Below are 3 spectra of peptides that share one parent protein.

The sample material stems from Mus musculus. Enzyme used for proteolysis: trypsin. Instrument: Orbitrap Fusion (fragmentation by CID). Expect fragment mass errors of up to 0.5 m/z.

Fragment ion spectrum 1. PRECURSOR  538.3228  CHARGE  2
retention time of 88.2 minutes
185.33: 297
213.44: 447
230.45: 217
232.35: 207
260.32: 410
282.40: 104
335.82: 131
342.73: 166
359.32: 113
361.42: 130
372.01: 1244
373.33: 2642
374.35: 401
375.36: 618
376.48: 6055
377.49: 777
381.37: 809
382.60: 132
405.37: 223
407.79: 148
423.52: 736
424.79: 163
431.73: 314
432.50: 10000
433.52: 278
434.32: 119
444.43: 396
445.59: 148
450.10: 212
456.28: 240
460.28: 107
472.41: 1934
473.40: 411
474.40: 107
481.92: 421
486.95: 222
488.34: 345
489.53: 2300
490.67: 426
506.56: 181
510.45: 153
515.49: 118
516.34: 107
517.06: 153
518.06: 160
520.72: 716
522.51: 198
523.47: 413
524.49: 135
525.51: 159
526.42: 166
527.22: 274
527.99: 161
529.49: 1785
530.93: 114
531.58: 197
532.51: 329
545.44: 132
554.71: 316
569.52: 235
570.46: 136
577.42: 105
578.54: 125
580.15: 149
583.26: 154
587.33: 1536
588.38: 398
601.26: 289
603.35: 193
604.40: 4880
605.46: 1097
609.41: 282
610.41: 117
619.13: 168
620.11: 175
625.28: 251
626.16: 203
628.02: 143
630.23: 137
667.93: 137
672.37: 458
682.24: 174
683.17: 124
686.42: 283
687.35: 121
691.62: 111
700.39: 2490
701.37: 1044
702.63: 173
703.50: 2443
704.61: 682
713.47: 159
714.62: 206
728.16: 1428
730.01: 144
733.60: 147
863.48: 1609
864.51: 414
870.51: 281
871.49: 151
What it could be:
* LVC[+57.0215]VDIK[+229.1629] (confidence 99%)
Identified fragments: 185.33 is a2, 213.44 is b2, 373.33 is b3, 374.35 is b3 M+1, 376.48 is y1, 377.49 is y1 M+1, 432.50 is y5²⁺, 472.41 is b4 or y2-NH3, 489.53 is y2, 490.67 is y2 M+1, 529.49 is precursor-H2O²⁺, 587.33 is b5, 588.38 is b5 M+1, 604.40 is y3, 605.46 is y3 M+1, 686.42 is y4-NH3, 687.35 is y4-NH3 M+1, 700.39 is b6, 701.37 is b6 M+1, 703.50 is y4, 704.61 is y4 M+1, 863.48 is y5, 864.51 is y5 M+1

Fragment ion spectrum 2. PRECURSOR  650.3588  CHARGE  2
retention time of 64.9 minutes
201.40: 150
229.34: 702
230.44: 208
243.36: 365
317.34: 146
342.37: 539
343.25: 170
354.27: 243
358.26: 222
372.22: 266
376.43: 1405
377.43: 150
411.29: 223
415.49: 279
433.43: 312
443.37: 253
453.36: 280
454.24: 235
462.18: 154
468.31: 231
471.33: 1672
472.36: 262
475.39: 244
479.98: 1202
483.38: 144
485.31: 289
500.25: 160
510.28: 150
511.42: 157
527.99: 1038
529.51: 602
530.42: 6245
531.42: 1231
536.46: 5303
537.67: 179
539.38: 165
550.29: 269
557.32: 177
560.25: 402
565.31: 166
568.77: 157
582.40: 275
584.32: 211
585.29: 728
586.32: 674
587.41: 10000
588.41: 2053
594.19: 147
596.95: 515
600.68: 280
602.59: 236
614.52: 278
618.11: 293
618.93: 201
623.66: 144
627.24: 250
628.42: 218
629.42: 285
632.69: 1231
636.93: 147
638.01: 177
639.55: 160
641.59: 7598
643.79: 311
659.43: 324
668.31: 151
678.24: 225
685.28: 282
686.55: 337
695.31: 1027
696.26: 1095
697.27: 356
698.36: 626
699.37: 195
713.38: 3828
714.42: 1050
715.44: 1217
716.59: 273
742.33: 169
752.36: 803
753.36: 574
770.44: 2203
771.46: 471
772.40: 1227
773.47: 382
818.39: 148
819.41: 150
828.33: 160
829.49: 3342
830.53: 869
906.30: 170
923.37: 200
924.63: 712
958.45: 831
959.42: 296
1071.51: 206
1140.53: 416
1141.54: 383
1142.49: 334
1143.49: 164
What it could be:
* VELEGGQGPGK[+229.1629] (confidence 99%)
Identified fragments: 342.37 is b3, 376.43 is y1, 377.43 is y1 M+1, 433.43 is y2, 443.37 is a4, 453.36 is b4-H2O, 471.33 is b4, 472.36 is b4 M+1, 479.98 is y8²⁺, 530.42 is y3, 531.42 is y3 M+1, 536.46 is y9²⁺, 585.29 is b6, 587.41 is y4, 588.41 is y4 M+1, 641.59 is precursor-H2O²⁺, 695.31 is b7-H2O, 696.26 is b7-NH3, 697.27 is b7-NH3 M+1, 713.38 is b7, 714.42 is b7 M+1, 715.44 is y5, 716.59 is y5 M+1, 752.36 is b8-H2O, 770.44 is b8, 771.46 is b8 M+1, 772.40 is y6, 773.47 is y6 M+1, 829.49 is y7, 830.53 is y7 M+1, 958.45 is y8, 959.42 is y8 M+1

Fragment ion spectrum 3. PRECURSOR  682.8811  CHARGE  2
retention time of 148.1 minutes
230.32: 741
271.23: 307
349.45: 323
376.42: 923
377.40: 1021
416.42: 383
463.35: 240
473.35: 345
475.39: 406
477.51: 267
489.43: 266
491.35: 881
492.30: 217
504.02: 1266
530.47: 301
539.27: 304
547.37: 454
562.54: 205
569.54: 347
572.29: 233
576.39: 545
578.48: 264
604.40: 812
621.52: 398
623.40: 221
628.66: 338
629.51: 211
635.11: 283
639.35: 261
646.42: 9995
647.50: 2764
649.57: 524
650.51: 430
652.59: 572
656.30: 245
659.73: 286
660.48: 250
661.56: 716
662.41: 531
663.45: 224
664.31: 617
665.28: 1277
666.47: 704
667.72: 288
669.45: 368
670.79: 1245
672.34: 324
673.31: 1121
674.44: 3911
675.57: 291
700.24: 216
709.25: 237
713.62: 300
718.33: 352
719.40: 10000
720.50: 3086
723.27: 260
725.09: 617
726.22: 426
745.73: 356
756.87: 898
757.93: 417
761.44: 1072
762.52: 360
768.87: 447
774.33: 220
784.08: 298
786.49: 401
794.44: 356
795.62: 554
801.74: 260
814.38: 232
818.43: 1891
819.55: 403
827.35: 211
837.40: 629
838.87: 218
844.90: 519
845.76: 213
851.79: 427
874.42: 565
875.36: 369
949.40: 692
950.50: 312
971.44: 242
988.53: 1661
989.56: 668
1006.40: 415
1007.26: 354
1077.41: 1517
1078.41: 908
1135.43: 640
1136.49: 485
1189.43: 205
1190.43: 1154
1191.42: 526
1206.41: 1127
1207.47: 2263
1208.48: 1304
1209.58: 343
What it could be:
* [+229.1629]-FNLDVMGAIR (confidence 99%)
Identified fragments: 271.23 is y2-NH3, 377.40 is b1, 416.42 is y4, 463.35 is a2, 473.35 is b2-H2O, 491.35 is b2, 492.30 is b2 M+1, 547.37 is y5, 576.39 is a3, 604.40 is b3, 646.42 is y6, 647.50 is y6 M+1, 719.40 is b4, 720.50 is b4 M+1, 761.44 is y7, 762.52 is y7 M+1, 818.43 is b5, 819.55 is b5 M+1, 874.42 is y8, 875.36 is y8 M+1, 988.53 is y9

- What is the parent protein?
  Integrin alpha-7 (Itga7, Q61738).

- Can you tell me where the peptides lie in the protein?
  FNLDVMGAIR (34-43), LVCVDIK (544-550), VELEGGQGPGK (925-935).

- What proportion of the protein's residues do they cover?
  Covered: 28 of 1179 residues = 2%.